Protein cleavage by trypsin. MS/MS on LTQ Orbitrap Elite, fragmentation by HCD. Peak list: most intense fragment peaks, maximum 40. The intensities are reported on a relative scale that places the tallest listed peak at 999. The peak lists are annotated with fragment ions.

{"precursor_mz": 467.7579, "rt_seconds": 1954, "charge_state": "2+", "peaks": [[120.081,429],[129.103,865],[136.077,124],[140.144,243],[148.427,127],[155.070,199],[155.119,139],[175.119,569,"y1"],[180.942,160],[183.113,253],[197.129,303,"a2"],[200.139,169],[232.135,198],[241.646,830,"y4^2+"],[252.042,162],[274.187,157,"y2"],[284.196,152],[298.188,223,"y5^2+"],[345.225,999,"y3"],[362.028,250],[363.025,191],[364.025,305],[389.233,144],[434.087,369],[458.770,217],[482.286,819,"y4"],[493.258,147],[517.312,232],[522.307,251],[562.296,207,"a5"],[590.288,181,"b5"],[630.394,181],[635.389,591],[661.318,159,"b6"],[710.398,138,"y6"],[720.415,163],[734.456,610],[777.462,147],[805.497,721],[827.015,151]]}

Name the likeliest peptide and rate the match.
{"(pyro)-QLDLHAVR": "99%"}